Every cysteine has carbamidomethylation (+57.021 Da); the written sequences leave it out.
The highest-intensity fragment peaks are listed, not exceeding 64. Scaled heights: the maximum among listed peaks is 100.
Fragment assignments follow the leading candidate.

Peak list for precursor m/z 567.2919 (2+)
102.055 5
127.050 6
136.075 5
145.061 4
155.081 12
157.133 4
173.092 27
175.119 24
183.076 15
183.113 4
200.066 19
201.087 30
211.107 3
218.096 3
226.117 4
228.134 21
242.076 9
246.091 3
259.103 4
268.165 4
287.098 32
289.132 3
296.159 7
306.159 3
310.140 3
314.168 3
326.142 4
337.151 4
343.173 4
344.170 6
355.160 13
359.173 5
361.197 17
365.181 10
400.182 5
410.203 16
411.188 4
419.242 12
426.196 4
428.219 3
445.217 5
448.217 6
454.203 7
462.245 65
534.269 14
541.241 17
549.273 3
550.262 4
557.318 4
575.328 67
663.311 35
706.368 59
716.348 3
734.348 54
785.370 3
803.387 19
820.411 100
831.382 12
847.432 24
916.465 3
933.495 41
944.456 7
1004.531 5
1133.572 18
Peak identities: 175.119 -> y1 | 361.197 -> y2 | 462.245 -> y3 | 575.328 -> y4 | 706.368 -> y5 | 820.411 -> y6 | 933.495 -> y7 | 1004.531 -> y8 | 201.087 -> b2 | 314.168 -> b3 | 344.170 -> y2-NH3 | 445.217 -> y3-NH3 | 557.318 -> y4-H2O | 803.387 -> y6-NH3 | 916.465 -> y7-NH3 | 183.076 -> b2-H2O | 296.159 -> b3-H2O | 410.203 -> b4-H2O | 411.188 -> b4-NH3 | 541.241 -> b5-H2O | 102.055 -> a1 | 173.092 -> a2 | 1133.572 -> parent | 218.096 -> internal NM-CO | 228.134 -> internal LN | 246.091 -> internal NM | 359.173 -> internal LNM
Likeliest peptide: EALNMLTWR (confidence 0.99)
PTMs: none | Chemical formula: C50H80N14O14S | Monoisotopic mass: 1132.5699 Da | Explained intensity: 63% | Backbone bonds with an ion: 8 of 8 | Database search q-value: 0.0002 | Measured neutral mass: 1132.569 Da

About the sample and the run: The peptides result from digestion with trypsin. Data acquired on Orbitrap Fusion Lumos.